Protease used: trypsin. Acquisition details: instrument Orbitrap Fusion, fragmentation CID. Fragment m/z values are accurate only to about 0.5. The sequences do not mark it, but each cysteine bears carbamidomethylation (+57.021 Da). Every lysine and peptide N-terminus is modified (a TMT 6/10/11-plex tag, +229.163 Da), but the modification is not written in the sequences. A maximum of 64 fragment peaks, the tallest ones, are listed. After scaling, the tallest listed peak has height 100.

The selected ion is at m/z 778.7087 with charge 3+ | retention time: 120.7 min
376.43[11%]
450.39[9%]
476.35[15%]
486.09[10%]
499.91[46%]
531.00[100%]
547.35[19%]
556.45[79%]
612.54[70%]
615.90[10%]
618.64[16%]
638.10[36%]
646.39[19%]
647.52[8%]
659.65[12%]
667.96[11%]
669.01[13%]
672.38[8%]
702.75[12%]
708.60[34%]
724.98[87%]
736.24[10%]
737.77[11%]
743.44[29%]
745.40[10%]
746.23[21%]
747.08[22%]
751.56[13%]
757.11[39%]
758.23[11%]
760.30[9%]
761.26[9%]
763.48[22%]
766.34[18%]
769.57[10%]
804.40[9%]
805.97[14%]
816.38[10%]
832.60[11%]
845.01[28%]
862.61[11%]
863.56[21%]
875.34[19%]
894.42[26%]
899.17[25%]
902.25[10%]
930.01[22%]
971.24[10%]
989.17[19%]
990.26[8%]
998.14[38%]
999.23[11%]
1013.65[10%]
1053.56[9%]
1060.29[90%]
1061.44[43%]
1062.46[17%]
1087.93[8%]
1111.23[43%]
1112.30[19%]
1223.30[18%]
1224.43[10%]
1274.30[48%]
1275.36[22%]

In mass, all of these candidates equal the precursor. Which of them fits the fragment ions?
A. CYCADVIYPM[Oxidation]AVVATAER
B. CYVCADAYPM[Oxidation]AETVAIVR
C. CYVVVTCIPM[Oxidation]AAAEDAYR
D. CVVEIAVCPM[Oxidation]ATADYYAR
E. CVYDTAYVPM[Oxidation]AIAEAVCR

A

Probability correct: 0.99
Fragment ions: y10 1060.29 | y10^2+ 531.00 | y11 1223.30 | y11^2+ 612.54 | b5 899.17 | b6 998.14 | b7 1111.23 | b8 1274.30 | b13^2+ 894.42 | b14^2+ 930.01 | b15-18^2+ 971.24 | b6 13C 999.23 | y10 13C 1061.44 | b7 13C 1112.30 | y11 13C 1224.43 | b8 13C 1275.36